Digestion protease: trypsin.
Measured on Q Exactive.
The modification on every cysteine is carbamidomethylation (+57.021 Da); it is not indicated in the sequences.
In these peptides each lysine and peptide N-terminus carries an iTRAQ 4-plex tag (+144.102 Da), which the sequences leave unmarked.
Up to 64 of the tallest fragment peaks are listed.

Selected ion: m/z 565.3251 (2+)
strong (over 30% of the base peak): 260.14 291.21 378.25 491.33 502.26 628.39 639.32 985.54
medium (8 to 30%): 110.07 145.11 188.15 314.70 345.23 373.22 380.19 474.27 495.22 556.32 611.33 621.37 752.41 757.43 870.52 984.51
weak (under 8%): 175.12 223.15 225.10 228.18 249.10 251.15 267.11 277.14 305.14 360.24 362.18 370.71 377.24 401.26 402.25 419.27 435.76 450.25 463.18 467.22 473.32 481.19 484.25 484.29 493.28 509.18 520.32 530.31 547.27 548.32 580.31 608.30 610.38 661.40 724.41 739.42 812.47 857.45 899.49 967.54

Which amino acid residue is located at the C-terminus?
Lysine, i.e. K.

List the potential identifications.
DLEHLSK
Est. probability: 99%

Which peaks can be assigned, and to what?
- y2, 378.25
- b3, 502.26
- y3, 491.33
- b1, 260.14
- y1, 291.21
- y4, 628.39
- b4, 639.32
- b2, 373.22
- a4, 611.33
- intact tag, 145.11
- immonium H, 110.07
- y6, 870.52
- y5, 757.43
- a3, 474.27
- internal LEH, 380.19
- y4++, 314.70
- a2, 345.23
- parent-H2O++, 556.32
- b5, 752.41
- internal HL, 251.15
- y5-H2O, 739.42
- y2-H2O, 360.24
- internal EH, 267.11
- internal HL-CO, 223.15
- y6++, 435.76
- y4-H2O, 610.38
- internal EHLS, 467.22
- internal EH-H2O, 249.10
- y3-H2O, 473.32
- internal LEHL, 493.28
- a5, 724.41
- internal LEH-H2O, 362.18
- b3-H2O, 484.25

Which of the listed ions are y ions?
y1, y2, y3, y4, y5 and y6.

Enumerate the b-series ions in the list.
b1, b2, b3, b4 and b5.

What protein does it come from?
Protein disulfide-isomerase A4 (Pdia4, P08003), residues 616 to 622.